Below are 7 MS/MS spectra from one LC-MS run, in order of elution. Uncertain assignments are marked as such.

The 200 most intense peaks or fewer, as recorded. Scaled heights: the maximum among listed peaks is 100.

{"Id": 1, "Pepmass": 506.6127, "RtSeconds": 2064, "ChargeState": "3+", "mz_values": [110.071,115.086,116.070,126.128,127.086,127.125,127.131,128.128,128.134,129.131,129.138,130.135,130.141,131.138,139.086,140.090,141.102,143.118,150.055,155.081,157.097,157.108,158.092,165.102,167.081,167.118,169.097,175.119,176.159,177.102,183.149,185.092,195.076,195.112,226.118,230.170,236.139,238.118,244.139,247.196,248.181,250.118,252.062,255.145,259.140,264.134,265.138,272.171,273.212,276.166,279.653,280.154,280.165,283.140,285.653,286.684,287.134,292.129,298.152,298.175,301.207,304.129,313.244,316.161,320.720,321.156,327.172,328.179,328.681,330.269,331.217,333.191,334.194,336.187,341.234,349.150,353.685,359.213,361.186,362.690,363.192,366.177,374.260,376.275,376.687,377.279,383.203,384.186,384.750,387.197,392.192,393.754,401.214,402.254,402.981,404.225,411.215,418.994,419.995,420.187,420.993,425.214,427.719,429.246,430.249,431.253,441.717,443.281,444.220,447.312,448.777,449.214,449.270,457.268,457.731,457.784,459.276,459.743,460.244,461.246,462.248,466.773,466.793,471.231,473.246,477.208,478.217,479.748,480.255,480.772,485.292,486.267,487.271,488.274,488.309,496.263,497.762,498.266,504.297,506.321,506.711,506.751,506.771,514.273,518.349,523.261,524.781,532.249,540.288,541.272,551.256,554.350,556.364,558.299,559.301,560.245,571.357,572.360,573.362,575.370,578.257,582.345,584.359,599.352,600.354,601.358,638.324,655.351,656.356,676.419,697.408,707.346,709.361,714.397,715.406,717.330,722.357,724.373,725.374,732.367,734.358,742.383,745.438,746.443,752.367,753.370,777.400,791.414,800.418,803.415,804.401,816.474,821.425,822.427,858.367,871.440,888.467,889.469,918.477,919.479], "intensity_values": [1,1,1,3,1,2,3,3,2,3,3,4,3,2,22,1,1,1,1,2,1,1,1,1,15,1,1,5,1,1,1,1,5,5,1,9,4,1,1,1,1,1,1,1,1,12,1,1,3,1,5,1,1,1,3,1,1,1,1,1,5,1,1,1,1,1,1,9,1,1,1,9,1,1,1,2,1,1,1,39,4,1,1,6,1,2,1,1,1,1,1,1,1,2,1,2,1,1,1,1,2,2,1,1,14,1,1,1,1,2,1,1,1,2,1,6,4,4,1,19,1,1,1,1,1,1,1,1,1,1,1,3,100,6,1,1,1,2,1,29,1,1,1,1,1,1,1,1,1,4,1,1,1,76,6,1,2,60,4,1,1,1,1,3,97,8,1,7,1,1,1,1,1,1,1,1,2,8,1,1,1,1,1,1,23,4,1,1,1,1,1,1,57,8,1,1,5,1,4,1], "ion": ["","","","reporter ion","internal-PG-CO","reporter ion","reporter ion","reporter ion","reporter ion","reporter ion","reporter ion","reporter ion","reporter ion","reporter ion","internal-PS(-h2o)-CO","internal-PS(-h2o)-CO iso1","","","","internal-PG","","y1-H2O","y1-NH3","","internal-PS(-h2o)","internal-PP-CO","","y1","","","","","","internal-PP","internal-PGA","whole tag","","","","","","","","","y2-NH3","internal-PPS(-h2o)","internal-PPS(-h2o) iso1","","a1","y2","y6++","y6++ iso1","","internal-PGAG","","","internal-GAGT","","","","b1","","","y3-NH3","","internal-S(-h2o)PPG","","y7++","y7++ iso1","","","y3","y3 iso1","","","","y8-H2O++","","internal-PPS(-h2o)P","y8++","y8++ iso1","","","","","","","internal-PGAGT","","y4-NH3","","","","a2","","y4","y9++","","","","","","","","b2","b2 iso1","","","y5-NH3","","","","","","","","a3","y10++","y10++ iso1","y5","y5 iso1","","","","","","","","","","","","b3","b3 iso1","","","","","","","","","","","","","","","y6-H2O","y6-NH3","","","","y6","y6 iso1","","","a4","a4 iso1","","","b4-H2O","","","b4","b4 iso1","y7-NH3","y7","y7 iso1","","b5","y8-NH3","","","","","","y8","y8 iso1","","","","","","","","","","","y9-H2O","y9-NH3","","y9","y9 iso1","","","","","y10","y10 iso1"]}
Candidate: (tmt)-AEGIPPS(-h2o)PPGAGTR
Certainty: very likely, 90%
Elemental formula: C64[13C]4H109N18[15N]O20
Theoretical neutral mass: 1516.8201 Da
Observed mass: 1516.816 Da

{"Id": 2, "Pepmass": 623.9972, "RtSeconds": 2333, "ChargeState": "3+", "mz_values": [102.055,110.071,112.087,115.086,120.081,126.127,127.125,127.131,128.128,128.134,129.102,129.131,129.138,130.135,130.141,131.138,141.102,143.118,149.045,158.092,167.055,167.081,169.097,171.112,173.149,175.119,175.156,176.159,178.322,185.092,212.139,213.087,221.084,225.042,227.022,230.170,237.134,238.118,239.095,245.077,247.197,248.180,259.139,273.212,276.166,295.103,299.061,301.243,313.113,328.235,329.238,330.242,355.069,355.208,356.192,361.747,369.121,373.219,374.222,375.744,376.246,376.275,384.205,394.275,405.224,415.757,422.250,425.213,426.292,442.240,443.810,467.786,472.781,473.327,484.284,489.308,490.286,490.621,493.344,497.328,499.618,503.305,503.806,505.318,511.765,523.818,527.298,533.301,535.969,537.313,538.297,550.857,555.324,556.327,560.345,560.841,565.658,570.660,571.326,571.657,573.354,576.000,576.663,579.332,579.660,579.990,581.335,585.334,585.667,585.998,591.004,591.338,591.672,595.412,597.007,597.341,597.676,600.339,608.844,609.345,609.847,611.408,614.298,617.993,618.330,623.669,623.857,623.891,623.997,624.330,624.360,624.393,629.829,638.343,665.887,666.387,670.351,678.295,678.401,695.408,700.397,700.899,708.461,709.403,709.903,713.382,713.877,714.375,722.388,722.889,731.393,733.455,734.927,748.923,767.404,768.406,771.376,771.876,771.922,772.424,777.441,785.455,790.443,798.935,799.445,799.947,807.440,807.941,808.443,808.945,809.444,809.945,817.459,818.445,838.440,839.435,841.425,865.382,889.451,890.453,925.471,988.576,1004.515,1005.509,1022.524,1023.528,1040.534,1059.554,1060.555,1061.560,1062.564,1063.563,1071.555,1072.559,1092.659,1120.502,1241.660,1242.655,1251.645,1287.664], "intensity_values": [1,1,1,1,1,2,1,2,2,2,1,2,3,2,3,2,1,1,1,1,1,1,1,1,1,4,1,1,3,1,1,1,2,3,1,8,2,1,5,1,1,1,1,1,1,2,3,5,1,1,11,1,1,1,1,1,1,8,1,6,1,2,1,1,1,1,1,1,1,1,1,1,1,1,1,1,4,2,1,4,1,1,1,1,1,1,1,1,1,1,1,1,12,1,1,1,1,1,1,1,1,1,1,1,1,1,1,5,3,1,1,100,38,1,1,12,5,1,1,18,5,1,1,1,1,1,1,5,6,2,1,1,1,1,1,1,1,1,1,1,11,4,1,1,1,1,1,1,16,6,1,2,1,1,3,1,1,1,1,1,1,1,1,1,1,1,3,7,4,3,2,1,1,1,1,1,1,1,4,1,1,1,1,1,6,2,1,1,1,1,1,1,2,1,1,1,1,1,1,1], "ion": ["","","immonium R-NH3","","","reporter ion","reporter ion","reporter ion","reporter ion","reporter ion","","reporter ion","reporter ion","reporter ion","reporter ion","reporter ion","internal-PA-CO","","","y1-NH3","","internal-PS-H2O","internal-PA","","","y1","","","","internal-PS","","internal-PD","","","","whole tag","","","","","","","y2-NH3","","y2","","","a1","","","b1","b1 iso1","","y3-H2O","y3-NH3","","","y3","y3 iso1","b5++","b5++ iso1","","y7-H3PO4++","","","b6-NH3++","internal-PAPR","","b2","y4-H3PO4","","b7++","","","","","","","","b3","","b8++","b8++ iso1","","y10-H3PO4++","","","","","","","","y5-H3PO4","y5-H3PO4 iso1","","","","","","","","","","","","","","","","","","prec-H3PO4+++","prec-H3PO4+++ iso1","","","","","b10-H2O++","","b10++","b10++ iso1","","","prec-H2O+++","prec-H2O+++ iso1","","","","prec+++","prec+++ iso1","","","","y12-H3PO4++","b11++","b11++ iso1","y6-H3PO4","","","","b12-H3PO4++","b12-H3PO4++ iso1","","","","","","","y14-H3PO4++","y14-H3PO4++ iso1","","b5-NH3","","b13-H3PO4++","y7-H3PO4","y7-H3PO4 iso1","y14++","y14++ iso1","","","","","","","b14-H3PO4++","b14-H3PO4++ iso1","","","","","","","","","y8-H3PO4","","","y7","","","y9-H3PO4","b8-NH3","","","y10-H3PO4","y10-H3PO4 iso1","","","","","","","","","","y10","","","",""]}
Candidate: (tmt)-VPAPRPSAPDLS(ph)PTR
Certainty: near certain, 99%
Elemental formula: C76[13C]4H134N22[15N]O26P
Theoretical neutral mass: 1868.9713 Da
Observed mass: 1868.970 Da

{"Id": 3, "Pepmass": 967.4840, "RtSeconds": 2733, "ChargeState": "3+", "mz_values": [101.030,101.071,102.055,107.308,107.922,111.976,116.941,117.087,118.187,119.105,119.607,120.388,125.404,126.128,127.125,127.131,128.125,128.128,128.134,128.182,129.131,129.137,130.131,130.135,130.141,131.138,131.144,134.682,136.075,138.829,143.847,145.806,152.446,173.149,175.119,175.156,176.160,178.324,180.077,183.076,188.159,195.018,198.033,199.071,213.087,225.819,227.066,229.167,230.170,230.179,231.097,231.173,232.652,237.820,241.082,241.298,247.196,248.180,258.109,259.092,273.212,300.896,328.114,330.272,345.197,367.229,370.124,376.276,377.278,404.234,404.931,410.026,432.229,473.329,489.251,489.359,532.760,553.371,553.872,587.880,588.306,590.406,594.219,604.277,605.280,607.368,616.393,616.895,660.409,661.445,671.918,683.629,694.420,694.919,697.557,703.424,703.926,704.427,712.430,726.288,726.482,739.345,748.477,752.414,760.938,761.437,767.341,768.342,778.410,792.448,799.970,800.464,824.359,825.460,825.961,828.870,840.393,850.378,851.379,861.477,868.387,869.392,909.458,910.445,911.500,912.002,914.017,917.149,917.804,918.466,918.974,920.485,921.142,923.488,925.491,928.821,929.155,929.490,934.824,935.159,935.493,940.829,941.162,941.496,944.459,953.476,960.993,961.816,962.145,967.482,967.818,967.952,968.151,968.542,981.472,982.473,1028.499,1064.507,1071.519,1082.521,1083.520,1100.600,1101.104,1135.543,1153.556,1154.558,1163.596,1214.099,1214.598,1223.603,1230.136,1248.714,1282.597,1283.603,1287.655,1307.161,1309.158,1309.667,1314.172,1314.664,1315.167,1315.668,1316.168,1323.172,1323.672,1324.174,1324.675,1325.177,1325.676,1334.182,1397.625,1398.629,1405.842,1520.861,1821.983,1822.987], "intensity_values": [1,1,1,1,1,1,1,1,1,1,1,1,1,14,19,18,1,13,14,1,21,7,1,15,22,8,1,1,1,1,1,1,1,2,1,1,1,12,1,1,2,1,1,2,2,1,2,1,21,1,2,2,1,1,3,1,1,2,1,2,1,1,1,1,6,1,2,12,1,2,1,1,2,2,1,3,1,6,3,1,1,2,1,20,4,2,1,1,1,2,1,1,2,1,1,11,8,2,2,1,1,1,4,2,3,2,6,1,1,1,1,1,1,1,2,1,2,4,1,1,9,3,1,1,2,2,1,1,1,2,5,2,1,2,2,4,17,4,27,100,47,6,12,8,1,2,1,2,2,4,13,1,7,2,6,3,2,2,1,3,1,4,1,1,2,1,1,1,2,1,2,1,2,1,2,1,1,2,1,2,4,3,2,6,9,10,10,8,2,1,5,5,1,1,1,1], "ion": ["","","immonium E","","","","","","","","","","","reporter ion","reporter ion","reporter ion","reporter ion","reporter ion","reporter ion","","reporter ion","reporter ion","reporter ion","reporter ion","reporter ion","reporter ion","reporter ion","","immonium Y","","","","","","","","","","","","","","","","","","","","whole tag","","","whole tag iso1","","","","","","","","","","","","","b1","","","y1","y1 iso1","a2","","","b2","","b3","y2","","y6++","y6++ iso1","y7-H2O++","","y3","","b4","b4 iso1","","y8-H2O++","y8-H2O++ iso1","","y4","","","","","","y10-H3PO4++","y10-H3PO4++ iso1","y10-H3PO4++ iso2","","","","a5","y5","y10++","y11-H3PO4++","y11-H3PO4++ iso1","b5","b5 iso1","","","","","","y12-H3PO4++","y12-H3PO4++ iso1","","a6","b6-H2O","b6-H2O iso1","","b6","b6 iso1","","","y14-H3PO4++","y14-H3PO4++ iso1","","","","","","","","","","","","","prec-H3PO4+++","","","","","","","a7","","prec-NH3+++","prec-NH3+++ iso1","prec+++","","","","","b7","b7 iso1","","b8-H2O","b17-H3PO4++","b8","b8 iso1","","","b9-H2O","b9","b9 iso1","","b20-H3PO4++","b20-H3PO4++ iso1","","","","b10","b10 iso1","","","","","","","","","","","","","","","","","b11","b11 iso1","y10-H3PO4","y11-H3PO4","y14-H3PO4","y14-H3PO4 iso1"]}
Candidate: (tmt)-DSGDYTITAEN(deam)S(ph)SGSK(tmt)SATIK(tmt)
Certainty: very likely, 90%
Elemental formula: C111[13C]12H202N26[15N]3O48P
Theoretical neutral mass: 2899.4308 Da
Observed mass: 2899.430 Da

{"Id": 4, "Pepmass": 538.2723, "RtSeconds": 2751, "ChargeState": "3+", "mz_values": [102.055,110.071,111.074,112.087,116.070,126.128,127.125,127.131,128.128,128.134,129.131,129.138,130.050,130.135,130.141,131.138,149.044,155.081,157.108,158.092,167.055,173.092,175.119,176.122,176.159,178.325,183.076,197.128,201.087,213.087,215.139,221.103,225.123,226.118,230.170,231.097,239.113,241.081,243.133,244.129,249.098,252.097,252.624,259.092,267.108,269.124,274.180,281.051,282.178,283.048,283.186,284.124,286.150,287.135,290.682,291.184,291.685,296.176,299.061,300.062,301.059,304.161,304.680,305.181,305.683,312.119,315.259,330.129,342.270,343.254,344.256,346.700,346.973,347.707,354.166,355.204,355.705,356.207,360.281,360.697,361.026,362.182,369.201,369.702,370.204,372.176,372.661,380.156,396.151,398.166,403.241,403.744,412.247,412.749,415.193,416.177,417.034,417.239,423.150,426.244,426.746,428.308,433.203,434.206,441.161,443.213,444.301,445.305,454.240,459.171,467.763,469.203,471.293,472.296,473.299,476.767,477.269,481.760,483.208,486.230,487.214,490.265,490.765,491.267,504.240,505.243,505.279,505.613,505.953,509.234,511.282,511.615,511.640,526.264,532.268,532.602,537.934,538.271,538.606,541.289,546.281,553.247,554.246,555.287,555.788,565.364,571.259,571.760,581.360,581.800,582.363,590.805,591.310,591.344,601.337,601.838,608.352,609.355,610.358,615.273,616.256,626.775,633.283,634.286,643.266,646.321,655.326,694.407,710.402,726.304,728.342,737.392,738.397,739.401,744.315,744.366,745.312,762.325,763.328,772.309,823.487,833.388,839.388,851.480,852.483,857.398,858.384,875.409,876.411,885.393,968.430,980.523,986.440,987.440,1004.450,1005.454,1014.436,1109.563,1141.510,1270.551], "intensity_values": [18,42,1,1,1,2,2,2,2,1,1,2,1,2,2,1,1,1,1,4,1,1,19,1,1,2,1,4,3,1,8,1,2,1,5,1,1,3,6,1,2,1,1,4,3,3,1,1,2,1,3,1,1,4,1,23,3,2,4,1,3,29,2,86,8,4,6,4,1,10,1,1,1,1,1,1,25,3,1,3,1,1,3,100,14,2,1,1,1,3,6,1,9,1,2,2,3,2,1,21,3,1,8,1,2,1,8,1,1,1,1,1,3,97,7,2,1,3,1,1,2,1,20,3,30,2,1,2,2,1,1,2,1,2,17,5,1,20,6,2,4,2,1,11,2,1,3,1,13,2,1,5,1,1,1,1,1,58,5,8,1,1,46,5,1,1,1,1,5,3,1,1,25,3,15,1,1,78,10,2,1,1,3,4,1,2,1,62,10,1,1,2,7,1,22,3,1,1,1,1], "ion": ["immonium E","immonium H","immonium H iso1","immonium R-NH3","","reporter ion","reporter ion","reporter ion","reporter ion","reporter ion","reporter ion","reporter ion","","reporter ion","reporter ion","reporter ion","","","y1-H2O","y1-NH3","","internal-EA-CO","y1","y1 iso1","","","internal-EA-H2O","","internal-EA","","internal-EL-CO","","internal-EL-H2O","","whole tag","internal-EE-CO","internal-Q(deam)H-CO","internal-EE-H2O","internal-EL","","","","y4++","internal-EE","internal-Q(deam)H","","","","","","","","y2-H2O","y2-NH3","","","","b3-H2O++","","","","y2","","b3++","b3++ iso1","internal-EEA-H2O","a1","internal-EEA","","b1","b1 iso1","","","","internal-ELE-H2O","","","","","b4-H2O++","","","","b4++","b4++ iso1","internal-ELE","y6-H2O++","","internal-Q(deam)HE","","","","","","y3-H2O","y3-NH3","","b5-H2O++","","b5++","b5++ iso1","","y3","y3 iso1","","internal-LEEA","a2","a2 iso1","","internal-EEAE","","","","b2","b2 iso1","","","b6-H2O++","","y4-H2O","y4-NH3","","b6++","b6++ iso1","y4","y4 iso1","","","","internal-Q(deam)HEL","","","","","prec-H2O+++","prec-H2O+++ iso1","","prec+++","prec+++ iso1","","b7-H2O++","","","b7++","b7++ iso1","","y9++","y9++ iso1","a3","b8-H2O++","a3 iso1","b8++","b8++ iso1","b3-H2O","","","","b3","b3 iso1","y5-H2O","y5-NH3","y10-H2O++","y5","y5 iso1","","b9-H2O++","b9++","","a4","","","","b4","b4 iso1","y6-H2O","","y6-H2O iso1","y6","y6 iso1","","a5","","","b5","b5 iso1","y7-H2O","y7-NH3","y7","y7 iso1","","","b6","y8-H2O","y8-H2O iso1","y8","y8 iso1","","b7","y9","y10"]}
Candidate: (tmt)-IQ(deam)HELEEAEER
Certainty: toss-up, 50%
Close rivals: (tmt)-LQ(deam)HELEEAEER, toss-up, 50%
Observed mass: 1611.795 Da

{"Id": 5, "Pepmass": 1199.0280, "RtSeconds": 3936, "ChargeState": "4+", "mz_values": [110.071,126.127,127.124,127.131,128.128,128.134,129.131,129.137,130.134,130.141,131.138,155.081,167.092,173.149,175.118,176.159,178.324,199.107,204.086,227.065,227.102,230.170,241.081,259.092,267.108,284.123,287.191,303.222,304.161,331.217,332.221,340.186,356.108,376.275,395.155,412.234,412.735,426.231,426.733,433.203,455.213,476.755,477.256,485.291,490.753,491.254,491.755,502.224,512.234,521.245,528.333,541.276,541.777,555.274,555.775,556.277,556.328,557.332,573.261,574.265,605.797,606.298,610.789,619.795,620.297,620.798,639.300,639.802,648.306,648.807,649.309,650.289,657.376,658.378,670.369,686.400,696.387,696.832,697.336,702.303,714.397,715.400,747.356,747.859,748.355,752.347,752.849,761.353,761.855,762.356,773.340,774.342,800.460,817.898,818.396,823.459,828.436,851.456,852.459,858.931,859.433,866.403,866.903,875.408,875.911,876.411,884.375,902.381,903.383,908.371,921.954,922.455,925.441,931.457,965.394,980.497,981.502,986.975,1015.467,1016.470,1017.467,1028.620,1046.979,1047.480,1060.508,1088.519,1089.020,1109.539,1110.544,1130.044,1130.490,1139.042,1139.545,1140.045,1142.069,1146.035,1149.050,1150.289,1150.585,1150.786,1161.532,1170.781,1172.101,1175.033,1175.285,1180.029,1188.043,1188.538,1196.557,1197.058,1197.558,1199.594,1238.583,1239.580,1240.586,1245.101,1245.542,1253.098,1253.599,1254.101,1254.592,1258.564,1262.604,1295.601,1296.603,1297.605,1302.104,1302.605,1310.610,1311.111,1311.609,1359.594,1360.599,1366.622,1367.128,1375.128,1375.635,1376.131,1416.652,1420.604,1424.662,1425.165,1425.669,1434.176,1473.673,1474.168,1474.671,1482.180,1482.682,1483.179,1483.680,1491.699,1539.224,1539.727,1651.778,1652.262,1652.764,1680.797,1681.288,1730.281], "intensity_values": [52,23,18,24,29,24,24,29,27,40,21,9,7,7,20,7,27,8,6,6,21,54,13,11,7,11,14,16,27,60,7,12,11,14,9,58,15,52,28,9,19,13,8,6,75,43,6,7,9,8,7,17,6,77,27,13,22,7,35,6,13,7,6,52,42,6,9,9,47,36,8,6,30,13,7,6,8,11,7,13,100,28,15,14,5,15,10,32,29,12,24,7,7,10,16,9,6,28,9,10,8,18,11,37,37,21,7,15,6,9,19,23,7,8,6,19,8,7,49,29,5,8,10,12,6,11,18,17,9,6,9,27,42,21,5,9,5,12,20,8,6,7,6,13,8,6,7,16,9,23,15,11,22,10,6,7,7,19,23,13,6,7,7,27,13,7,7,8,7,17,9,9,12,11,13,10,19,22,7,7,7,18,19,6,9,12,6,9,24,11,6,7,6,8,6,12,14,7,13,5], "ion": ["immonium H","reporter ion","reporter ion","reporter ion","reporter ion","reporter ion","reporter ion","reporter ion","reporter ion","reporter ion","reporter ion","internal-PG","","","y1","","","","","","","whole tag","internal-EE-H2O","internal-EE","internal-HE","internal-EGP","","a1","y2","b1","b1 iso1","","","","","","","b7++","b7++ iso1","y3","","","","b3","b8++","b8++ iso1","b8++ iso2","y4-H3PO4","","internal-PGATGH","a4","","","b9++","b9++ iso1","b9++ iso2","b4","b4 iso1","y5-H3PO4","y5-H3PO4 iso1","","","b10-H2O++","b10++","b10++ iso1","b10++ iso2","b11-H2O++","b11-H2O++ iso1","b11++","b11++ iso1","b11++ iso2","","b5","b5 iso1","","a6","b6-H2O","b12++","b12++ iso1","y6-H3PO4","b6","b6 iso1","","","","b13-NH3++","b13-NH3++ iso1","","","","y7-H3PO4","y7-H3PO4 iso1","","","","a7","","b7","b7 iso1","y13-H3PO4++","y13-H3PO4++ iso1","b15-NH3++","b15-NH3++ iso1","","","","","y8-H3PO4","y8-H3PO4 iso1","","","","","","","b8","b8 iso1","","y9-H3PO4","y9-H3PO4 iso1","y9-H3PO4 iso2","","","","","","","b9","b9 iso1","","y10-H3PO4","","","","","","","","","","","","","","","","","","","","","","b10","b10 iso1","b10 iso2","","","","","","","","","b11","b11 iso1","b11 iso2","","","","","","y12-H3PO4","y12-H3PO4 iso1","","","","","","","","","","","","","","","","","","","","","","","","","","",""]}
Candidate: (tmt)-TPGATGHEEEGPQLDVEDLNTGFEGS(ph)K(tmt)TQDIEAEAS(ph)EER with an M+2 precursor
Certainty: likely, 70%
Close rivals: (tmt)-TPGATGHEEEGPQLDVEDLNT(ph)GFEGSK(tmt)TQDIEAEAS(ph)EER with an M+2 precursor, long shot, 25%
Observed mass: 4792.083 Da (M+2 peak)

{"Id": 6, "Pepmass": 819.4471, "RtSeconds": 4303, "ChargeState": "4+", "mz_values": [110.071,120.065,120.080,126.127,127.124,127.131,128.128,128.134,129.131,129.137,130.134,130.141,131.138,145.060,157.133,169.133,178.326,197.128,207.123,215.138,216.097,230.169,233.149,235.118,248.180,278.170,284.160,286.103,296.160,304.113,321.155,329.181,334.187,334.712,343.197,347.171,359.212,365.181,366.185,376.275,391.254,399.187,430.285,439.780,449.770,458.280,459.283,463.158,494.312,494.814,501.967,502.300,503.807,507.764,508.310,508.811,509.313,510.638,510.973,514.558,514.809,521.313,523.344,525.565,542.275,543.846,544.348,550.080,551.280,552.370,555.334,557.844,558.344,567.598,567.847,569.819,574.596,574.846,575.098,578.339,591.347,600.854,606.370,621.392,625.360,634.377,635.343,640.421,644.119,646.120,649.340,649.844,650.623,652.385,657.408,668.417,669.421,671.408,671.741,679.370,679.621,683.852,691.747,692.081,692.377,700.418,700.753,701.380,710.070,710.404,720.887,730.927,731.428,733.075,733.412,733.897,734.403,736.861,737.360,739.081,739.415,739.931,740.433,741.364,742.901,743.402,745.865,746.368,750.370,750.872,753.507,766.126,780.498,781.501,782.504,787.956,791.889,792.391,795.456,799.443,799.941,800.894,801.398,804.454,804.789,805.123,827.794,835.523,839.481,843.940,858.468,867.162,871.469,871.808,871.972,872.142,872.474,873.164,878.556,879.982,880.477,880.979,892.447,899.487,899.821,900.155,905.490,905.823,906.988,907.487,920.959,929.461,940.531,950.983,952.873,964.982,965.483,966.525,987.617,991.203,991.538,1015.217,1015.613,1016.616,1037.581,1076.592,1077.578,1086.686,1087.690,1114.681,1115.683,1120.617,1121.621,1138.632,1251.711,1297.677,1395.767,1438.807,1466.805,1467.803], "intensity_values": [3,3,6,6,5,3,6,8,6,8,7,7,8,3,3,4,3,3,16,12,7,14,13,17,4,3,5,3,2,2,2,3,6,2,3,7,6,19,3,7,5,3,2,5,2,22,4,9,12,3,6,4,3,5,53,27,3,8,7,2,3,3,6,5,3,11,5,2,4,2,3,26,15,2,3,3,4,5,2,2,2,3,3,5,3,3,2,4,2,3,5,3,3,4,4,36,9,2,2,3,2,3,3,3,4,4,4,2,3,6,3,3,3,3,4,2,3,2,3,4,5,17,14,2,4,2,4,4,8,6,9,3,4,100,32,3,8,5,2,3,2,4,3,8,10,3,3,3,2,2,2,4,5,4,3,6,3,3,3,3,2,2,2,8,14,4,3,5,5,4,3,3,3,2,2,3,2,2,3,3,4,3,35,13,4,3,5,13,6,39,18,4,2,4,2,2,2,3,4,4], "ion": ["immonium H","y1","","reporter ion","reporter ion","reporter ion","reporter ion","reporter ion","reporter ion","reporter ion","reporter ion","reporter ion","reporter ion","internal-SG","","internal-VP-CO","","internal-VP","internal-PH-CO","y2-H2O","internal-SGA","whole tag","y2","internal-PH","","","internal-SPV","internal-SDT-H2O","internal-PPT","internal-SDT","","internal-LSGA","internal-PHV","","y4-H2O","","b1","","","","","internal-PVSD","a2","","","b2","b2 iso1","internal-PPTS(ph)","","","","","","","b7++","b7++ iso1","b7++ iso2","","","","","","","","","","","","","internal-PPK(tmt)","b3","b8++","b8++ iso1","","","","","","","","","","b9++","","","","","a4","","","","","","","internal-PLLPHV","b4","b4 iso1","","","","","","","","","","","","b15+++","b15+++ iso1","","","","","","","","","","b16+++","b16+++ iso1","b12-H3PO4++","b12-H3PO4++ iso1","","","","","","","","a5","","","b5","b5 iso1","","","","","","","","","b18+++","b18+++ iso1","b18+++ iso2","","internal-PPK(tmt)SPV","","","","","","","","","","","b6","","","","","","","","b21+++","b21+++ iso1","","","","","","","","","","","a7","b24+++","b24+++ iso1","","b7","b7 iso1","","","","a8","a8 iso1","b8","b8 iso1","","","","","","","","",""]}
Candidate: (tmt)-EVPLLPHVPPTS(ph)PPK(tmt)SPVSDTLSGALT
Certainty: likely, 75%
Close rivals: (tmt)-EVPLLPHVPPT(ph)SPPK(tmt)SPVSDTLSGALT, long shot, 10%; (tmt)-EVPLLPHVPPTSPPK(tmt)S(ph)PVSDTLSGALT, long shot, 5%
Observed mass: 3273.759 Da

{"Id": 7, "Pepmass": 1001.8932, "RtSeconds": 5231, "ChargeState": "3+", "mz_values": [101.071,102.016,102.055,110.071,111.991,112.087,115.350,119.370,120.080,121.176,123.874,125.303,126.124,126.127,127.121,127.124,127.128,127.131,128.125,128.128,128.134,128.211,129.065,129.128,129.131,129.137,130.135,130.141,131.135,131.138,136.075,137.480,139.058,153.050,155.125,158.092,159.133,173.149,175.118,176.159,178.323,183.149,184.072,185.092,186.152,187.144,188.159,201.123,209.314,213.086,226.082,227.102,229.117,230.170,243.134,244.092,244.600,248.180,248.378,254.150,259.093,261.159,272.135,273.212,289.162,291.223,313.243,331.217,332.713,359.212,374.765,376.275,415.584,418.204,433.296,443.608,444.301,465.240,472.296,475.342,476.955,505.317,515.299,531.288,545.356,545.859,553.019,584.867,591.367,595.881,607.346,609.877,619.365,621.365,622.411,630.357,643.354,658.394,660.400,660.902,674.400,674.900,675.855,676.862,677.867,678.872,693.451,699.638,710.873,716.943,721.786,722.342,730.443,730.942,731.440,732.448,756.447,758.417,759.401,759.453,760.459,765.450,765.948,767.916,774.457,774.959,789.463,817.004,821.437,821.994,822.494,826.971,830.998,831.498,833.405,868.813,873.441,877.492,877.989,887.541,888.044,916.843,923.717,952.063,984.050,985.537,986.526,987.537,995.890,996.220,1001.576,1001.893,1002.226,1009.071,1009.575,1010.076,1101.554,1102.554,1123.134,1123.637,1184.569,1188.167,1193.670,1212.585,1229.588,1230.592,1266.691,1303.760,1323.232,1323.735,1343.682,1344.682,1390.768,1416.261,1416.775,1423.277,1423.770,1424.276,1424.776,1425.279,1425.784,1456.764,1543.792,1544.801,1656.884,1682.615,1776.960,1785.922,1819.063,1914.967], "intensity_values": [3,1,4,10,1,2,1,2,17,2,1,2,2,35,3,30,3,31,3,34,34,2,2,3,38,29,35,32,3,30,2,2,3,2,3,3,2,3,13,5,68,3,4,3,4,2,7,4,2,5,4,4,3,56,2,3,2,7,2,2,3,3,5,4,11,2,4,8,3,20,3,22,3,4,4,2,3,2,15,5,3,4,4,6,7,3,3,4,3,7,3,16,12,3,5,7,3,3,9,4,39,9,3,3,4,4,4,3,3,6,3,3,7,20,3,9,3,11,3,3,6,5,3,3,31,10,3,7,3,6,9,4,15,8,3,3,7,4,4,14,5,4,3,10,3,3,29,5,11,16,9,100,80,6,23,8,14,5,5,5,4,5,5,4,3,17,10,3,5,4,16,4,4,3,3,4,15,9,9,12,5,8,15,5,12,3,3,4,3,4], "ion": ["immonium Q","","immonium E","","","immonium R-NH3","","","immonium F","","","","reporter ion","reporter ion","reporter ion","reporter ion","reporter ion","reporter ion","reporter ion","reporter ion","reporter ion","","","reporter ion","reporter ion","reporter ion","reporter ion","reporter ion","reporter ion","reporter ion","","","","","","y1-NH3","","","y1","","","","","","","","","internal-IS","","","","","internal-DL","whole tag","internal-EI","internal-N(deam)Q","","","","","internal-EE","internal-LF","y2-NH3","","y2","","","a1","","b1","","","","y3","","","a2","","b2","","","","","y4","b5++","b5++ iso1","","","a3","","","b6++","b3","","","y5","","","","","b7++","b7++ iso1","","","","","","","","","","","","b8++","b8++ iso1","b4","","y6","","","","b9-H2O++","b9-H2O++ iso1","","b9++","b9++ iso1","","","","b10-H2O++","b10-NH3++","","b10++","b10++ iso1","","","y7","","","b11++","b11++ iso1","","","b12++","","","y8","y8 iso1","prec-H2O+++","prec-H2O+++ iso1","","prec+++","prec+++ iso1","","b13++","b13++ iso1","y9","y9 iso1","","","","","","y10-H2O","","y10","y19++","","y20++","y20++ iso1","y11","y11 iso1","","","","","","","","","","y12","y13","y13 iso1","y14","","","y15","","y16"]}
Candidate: (tmt)-ELFLK(tmt)EEISLLEDLN(deam)QVIENR
Certainty: very likely, 90%
Close rivals: (tmt)-ELFLK(tmt)EEISLLEDLNQ(deam)VIENR, long shot, 5%
Elemental formula: C129[13C]8H225N29[15N]2O43
Theoretical neutral mass: 3002.6582 Da
Observed mass: 3002.658 Da

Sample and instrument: The material is from Mus musculus. Conditions of this sample: strain: C57BL/6J; material: quadriceps muscle; extract: TiO2 phosphopeptide enrichment (acetyl-lysine flow-through); sex: female; mixed groups: young, aged, aged + Corylin, pooled reference. Protease used: trypsin. Instrument for these spectra: Orbitrap Fusion Lumos.